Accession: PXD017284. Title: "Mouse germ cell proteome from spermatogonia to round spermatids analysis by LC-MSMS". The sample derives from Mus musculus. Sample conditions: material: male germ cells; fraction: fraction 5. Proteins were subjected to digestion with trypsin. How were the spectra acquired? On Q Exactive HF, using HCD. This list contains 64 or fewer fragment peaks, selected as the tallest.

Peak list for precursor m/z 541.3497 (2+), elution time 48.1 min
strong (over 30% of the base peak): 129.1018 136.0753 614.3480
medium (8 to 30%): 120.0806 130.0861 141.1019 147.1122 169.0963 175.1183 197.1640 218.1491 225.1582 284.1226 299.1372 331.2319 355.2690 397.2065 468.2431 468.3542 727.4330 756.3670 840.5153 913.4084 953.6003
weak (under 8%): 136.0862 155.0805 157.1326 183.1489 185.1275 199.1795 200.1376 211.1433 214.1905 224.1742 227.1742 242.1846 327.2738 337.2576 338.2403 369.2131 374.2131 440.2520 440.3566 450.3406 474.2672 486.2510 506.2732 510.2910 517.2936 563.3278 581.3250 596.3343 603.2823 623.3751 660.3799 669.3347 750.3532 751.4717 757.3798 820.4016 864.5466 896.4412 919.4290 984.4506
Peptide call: KIIIPEIQK
Assignment confidence: near certain, 98%
Modifications: none
Elemental formula: C51H92N12O13
Theoretical neutral mass: 1080.6907 Da
Source protein: Exportin-2 (Cse1l, Q9ERK4)
Position in protein: 824-832
Observed mass: 1080.685 Da
Peptide ends: one end was not made by the enzyme
Order taken from the database: E6-Q8
Assignments: y1-H2O = 129.1018, y5 = 614.3480, y7 = 840.5153, y1 = 147.1122, y6 = 727.4330, int PEIQ = 468.2431, y1-NH3 = 130.0861, y8 = 953.6003, b4 = 468.3542, b3 = 355.2690, b2-NH3 = 225.1582, a4 = 440.3566, b3-H2O = 337.2576, b2-H2O = 224.1742, b2 = 242.1846, b3-NH3 = 338.2403, y5-H2O = 596.3343, a2 = 214.1905, a3 = 327.2738, y4 = 517.2936, b4-H2O = 450.3406